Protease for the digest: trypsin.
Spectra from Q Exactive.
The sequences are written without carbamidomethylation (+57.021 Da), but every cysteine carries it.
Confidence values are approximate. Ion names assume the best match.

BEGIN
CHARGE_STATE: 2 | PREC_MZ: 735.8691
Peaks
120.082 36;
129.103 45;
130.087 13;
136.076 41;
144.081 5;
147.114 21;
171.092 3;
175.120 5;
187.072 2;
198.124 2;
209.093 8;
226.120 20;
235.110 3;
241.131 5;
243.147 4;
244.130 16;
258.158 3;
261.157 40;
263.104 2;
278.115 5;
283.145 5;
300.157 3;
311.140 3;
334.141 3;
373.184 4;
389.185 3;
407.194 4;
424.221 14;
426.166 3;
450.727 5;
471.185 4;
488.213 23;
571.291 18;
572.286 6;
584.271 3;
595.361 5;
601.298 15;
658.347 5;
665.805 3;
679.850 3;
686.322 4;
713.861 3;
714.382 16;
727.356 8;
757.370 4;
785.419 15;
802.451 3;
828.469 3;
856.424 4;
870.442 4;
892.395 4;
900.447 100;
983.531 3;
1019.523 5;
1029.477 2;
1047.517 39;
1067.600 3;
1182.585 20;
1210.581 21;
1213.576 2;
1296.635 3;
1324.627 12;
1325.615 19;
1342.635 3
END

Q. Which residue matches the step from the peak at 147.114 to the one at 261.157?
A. A residue mass of 114.043, that of asparagine (N), matches the observed gap of 114.043.

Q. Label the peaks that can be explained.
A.
mz,ion
147.114,y1+ +K
261.157,y2+ +N
424.221,y3+ +Y
571.291,y4+ +F
686.322,y5+ +D
870.442,y7+ +LA
983.531,y8+ +I
1213.576,y10+ +DD
258.158,b2+ +TR
373.184,b3+ +D
488.213,b4+ +D
601.298,b5+ +I
714.382,b6+ +L
785.419,b7+ +A
900.447,b8+ +D
450.727,b8++
1047.517,b9+ +F
1210.581,b10+ +Y
1324.627,b11+ +N
129.103,y1-H2O+
130.087,y1-NH3+
243.147,y2-H2O+
244.130,y2-NH3+
407.194,y3-NH3+
241.131,b2-NH3+
471.185,b4-NH3+
584.271,b5-NH3+
1019.523,a9+
1182.585,a10+
1296.635,a11+
727.356,prec-NH3++
187.072,internal AD
235.110,internal DF-CO
263.104,internal DF
278.115,internal YN
283.145,internal FY-CO
300.157,internal LAD
311.140,internal FY
334.141,internal ADF
426.166,internal DFY
120.082,imm. F
136.076,imm. Y

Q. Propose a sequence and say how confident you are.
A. TRDDILADFYNK (0.99)

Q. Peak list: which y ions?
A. y1, y2, y3, y4, y5, y7, y8 and y10.

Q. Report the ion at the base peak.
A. Peak m/z 900.447 -> b8+: the first 8 residues (TRDDILAD), charge 1+.

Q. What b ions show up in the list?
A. b2, b3, b4, b5, b6, b7, b8, b9, b10 and b11.

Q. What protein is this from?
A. Puromycin-sensitive aminopeptidase (MPA1, Q8H0S9), residues 740 to 751; number of other genes with the same peptide: 5.